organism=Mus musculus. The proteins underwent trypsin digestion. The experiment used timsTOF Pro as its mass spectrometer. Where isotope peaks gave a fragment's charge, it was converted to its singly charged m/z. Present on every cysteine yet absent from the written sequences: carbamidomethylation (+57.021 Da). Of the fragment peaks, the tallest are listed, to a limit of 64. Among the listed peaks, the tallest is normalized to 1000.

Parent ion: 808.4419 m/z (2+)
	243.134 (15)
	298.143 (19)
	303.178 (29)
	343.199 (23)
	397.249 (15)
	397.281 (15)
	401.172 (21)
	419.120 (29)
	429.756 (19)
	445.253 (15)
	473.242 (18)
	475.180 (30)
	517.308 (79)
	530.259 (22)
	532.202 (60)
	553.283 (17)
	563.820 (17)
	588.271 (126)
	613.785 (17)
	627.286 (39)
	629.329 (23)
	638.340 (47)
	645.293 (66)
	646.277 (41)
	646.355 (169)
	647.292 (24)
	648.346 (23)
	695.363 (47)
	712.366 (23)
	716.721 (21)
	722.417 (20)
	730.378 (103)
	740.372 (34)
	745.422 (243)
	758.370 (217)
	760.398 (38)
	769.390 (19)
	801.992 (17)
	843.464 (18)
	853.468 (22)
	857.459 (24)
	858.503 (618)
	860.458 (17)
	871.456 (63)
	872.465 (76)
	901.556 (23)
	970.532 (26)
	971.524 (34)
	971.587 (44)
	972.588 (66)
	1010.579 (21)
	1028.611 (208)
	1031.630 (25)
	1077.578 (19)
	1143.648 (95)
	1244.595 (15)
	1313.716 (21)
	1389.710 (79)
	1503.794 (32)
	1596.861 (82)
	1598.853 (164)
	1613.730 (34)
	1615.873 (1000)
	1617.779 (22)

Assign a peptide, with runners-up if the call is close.
LLDMDGIIVEK(hib)QR
Confidence: probable, 90%

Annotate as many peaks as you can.
1615.873 precursor | 858.503 y6 | 745.422 y5 | 758.370 b7 | 1028.611 y8 | 646.355 y4 | 588.271 b5 | 730.378 a7 | 1143.648 y9 | 517.308 y3 | 1389.710 y11 | 645.293 b6 | 871.456 b8 | 695.363 y11 2+ | 971.587 y7 | 627.286 b6-H2O | 740.372 b7-H2O | 303.178 y2 | 970.532 b9 | 629.329 y4-NH3 | 712.366 b12-H2O 2+ | 648.346 b11-H2O 2+ | 343.199 internal K(hib)Q | 1313.716 b11 | 429.756 y6 2+ | 843.464 a8 | 473.242 b4 | 563.820 y9-NH3 2+